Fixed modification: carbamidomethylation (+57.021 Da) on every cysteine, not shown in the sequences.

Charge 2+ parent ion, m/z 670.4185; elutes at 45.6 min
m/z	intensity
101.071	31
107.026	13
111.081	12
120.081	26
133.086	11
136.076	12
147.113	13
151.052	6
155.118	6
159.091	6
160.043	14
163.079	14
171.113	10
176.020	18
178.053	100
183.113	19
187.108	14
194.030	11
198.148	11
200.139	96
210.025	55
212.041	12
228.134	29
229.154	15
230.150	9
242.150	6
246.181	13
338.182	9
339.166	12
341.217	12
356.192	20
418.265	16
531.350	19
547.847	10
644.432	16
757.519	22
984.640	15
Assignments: 101.07: imm(Q) | 147.11: y1 | 171.11: int(AV) | 200.14: a2 | 228.13: b2 | 229.15: y2-NH3 | 242.15: int(LQ) | 246.18: y2 | 338.18: b3-H2O | 339.17: b3-NH3 | 341.22: int(NLL) | 356.19: b3 | 418.27: y4 | 531.35: y5 | 547.85: y10-H2O++ | 644.43: y6 | 757.52: y7 | 984.64: y9
Likeliest peptide: NLQNLLILTAVK (near certain)
Formula: C61H110N16O17
Calculated mass: 1338.8235 Da
Intensity explained: 50%
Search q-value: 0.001

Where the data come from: This one is from Macrostomum lignano. Experimental condition: strain: DV1; material: adhesive footprints. Digestion enzyme: trypsin. These are HCD spectra acquired on Q Exactive.